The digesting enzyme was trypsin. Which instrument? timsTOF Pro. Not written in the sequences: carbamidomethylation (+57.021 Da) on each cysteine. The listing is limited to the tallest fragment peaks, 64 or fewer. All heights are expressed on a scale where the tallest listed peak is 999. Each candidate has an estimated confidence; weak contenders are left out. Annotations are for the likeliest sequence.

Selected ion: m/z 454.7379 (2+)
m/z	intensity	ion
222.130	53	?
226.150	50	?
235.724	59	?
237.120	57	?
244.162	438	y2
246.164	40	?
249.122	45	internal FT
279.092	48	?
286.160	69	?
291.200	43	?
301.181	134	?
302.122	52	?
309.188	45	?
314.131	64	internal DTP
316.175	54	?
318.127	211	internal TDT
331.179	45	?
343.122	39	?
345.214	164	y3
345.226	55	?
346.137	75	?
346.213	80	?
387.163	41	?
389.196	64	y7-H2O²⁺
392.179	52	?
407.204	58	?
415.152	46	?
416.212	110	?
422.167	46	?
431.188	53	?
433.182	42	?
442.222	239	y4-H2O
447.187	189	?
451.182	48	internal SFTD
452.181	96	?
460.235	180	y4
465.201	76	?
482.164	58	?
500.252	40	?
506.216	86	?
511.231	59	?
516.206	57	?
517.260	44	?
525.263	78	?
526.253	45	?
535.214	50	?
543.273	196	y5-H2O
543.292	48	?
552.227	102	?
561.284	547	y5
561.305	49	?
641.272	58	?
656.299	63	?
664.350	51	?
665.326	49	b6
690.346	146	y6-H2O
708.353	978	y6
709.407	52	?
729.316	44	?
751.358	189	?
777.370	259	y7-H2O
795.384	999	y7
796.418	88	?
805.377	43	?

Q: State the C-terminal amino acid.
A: Lysine, i.e. K.

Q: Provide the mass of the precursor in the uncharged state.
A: The calculation (m/z − 1.00728) × 2 returns 907.461 Da.

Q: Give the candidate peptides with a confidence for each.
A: LSFTDTPK - near certain

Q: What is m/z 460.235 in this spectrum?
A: Peak m/z 460.235 -> y4: the last 4 residues (DTPK), charge 1+.

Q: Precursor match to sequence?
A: Calculated m/z: 454.7398; error: -4.2 ppm.